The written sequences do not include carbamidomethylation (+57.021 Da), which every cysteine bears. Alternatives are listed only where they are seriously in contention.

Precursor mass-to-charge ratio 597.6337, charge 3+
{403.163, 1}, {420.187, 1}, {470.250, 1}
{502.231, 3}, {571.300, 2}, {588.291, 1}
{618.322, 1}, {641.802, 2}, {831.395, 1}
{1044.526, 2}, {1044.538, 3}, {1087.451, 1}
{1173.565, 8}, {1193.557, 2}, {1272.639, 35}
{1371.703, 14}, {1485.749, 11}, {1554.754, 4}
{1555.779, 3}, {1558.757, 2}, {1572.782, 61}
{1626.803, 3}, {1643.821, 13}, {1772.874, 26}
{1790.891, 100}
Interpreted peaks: 470.250 y4 | 571.300 y5 +T | 1044.526 y8 +K[hydroxyisobutyryl]CV | 1173.565 y9 +E | 1272.639 y10 +V | 1371.703 y11 +V | 1485.749 y12 +N | 1572.782 y13 +S | 1643.821 y14 +A | 420.187 b4 | 618.322 b6 +VV | 1554.754 y13-H2O | 1555.779 y13-NH3 | 1626.803 y14-NH3 | 403.163 b4-NH3 | 502.231 b5-NH3 | 1790.891 prec
Peptide call: FASNVVEK[hydroxyisobutyryl]CVTHASR
Probability correct: 90%
Modifications: hydroxyisobutyrylation on K8; Molecular formula: C76H123N23O25S; Precursor mass error: +0.6 ppm; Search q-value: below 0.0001; Measured neutral mass: 1789.879 Da; Stretches of unproven order: K8-V10, H12-R15

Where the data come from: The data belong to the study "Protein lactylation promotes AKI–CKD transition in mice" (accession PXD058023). The origin of the sample is Mus musculus. Conditions of this sample: material: kidney. The protease here was trypsin. The instrument was timsTOF Pro. Peaks come from MaxQuant's processed lists, in which most multiply charged fragments are given as 1+.